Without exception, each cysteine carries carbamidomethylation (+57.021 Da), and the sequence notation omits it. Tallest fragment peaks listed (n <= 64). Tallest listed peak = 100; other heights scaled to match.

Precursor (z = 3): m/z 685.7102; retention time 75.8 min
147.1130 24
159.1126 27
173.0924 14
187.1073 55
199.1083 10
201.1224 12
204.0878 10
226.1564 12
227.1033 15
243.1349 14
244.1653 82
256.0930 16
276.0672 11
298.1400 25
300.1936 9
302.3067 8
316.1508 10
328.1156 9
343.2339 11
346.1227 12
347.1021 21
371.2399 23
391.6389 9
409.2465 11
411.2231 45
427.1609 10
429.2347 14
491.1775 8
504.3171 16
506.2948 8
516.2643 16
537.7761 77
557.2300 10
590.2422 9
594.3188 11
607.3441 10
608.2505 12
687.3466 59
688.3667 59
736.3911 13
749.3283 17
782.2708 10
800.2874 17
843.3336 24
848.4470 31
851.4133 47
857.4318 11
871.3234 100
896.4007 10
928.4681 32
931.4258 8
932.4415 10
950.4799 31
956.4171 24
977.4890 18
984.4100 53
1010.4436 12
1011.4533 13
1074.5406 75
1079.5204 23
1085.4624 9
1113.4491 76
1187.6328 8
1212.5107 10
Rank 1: PKQTQVSVLPEGGETPLFK
Match probability: 85%
Formula: C93H151N23O29
Matched intensity: 18%
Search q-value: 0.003
Neutral mass: 2054.109 Da
Residues whose order the peaks leave open: P1-K2, Q3-V8, G12-T15, P16-F18
Explained peaks: 537.7761 y10^2, 1074.5406 y10, 848.4470 y8, 147.1130 y1, 977.4890 y9, 504.3171 y4, 226.1564 b2, 594.3188 y11^2, 1187.6328 y11

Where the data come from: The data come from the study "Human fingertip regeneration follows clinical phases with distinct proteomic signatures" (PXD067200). The sample analysed here came from Homo sapiens. Sample conditions: material: wound fluid; clinical group: fingertip amputation wound; treatment: silicone finger cap. The enzyme used for digestion was trypsin. Instrument used: Q Exactive HF.